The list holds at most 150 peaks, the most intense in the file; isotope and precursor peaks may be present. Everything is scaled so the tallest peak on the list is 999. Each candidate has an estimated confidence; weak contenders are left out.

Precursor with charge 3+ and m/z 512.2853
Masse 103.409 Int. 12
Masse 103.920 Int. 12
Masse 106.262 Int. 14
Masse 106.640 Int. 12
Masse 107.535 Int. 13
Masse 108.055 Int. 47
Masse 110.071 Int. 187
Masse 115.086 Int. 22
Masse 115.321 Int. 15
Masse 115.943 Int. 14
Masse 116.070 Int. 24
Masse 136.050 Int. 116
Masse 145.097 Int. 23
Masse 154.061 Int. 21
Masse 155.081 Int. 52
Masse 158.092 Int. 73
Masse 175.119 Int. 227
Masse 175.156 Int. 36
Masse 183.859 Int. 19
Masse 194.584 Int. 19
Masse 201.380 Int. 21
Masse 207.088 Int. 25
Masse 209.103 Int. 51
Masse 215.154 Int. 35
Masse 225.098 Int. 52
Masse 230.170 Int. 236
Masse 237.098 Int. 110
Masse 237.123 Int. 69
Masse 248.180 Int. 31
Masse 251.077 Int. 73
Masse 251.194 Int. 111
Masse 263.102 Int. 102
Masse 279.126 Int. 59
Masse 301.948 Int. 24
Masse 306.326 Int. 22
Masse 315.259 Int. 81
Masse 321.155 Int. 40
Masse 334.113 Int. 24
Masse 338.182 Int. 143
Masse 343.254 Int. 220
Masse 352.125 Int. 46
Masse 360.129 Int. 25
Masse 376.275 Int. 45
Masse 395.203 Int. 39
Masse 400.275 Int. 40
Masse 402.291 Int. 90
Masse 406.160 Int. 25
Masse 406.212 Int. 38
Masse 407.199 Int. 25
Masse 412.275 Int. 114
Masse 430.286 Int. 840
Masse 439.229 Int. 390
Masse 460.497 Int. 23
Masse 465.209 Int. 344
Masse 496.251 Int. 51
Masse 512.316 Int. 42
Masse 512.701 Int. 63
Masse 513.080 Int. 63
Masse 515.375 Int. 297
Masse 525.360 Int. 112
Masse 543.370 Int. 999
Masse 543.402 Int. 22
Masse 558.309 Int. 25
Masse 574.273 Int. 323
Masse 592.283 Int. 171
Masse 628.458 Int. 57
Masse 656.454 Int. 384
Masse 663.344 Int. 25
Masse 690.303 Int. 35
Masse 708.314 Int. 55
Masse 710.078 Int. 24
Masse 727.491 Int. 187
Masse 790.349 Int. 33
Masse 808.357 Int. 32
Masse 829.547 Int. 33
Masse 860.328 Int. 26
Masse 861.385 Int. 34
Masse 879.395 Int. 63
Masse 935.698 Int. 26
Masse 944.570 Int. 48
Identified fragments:
175.119,y1 +R
338.182,y2 +Y
439.229,y3 +T
592.283,y4 +H(+15.99)
808.357,y6 +TD
879.395,y7 +A
343.254,b1 +(+229.16)-L
430.286,b2 +S
543.370,b3 +I
656.454,b4 +I
727.491,b5 +A
158.092,y1-NH3
321.155,y2-NH3
574.273,y4-H2O
790.349,y6-H2O
861.385,y7-H2O
412.275,b2-H2O
525.360,b3-H2O
315.259,a1
402.291,a2
515.375,a3
628.458,a4
110.071,Imm-H
230.170,tag ion
Rank 1: (+229.16)-LSIIATDH(+15.99)TYR (very likely)
PTMs: a TMT 6/10/11-plex tag on the N-terminus and oxidation on H8
Elemental formula: C65[13C]4H112N17[15N]O21
Bond coverage: 9 of 10
Protein: Collagen alpha-1(VI) chain (Col6a1, Q04857)
Protein positions: 199-209
Species: Mus musculus
Precursor neutral mass: 1533.834 Da
Order not shown by the fragments: T6-D7

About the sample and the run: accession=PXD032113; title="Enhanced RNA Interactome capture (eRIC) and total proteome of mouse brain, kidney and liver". Organism(s): Mus musculus. Sample conditions: strain: C57BL/6J; genotype: wild type. The protease used was trypsin. Measured on Orbitrap Fusion Lumos.